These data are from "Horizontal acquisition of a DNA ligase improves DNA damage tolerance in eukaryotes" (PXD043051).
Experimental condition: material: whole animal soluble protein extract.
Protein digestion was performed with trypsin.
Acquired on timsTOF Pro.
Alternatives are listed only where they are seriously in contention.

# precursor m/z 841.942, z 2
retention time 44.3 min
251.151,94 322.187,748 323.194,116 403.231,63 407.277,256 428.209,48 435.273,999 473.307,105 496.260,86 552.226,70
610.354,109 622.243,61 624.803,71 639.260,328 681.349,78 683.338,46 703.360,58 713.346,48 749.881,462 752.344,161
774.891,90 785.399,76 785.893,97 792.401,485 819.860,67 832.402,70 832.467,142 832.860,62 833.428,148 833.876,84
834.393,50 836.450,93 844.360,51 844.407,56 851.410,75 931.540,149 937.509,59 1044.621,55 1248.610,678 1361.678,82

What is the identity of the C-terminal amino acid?
It is lysine (K).

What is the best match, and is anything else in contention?
LAHLPNSVVISC[+57.0215]NMK - confident, 99%

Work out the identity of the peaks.
435.273 is b4; 322.187 is b3; 1248.610 is y11; 749.881 is y13++; 639.260 is y5; 407.277 is a4; 752.344 is y6; 931.540 is b9; 833.428 is p-NH3++; 832.467 is b8; 610.354 is int PNSVVI; 785.893 is y14++ isotope; 251.151 is int HL; 1361.678 is y12; 681.349 is y12++; 785.399 is y14++; 851.410 is y7; 624.803 is y11++; 552.226 is y4; 703.360 is b13++; 1044.621 is b10; 834.393 is y7-NH3